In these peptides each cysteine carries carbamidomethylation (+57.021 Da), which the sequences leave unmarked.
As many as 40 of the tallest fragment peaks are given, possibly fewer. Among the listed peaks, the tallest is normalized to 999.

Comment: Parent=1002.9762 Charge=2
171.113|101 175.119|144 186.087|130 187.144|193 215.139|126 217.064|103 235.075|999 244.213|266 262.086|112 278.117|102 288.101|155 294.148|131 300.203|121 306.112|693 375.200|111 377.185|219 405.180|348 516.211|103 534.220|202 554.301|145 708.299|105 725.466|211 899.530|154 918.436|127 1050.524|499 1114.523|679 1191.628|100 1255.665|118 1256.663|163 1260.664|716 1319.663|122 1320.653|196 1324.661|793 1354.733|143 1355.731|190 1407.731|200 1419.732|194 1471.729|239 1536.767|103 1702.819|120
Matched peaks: y2 = 294.148, y4 = 554.301, y9 = 1114.523, y11 = 1324.661, y12 = 1471.729, b2 = 235.075, b3 = 306.112, b4 = 405.180, b5 = 534.220, y9-64 = 1050.524, y11-64 = 1260.664, y12-64 = 1407.731, y13-64 = 1536.767, b2-18 = 217.064, b3-18 = 288.101, b5-18 = 516.211, a3 = 278.117, a4 = 377.185, AV internal = 171.113, PENGYF internal = 708.299
Call: M(ox)SAVEFPLPENGYFLM(ox)K
Confidence: high, 99%
Modified residues: oxidation on M1 and oxidation on M16
Precursor mass error: +0.3 ppm
Matched intensity: 69%
Cleavages seen: 8 of 16
Protein: Sulfotransferase (EHI_140740, C4M3P6)
Residues: 249-265
Organism: Entamoeba histolytica
Measured neutral mass: 2003.938 Da
Residues the ladder does not order: M1-S2, P7-L8, P9-Y13, F14-L15, M16-K17

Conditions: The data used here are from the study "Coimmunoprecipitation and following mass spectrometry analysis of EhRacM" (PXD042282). The specimen is from Entamoeba histolytica HM-1:IMSS. Proteolytic enzyme: trypsin. Mass spectrometer used: Orbitrap Fusion Lumos.